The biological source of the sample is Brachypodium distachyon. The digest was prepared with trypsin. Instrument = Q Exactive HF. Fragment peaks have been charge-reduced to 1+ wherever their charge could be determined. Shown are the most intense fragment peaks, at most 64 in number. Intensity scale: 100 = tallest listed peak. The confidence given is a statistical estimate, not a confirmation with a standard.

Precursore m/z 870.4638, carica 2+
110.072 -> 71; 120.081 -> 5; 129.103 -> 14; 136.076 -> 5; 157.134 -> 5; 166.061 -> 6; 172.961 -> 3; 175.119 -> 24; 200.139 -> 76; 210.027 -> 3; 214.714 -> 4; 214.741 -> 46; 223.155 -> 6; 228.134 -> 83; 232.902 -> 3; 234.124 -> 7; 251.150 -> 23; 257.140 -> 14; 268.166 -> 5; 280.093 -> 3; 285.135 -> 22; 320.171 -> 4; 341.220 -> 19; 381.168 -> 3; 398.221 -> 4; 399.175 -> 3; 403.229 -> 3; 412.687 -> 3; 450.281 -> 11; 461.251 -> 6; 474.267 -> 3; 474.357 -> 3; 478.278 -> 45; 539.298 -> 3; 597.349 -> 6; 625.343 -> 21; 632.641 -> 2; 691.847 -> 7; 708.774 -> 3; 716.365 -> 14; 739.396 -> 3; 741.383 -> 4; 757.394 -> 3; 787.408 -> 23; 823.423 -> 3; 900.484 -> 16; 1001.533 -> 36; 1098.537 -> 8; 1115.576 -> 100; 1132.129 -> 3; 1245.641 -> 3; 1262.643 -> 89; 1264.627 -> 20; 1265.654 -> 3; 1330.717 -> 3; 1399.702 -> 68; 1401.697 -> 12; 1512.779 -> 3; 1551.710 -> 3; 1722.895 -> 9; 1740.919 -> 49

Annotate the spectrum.
110.072 → immonium H
120.081 → immonium F
175.119 → y1
200.139 → a2
223.155 → int IH-CO
228.134 → b2
251.150 → int IH
257.140 → int HF-CO
285.135 → int HF
341.220 → b3
399.175 → int HFN
403.229 → y3
450.281 → a4
461.251 → b4-NH3
474.267 → y4
478.278 → b4
597.349 → a5
625.343 → b5
691.847 → y12-NH3++
716.365 → y6
739.396 → b6
787.408 → y7
823.423 → b7-NH3
900.484 → y8
1001.533 → y9
1098.537 → y10-NH3
1115.576 → y10
1245.641 → y11-NH3
1262.643 → y11
1399.702 → y12
1512.779 → y13

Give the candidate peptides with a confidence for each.
NIIHFNTLANQAVER
Assignment confidence: 0.99
Alternative assignments: none found

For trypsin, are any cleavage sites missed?
No, none.

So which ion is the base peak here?
m/z 1115.576 is labelled y10, which refers to the last 10 residues (NTLANQAVER), charge 1+.

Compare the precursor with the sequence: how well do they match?
Calc. m/z 870.4630, error +0.9 ppm.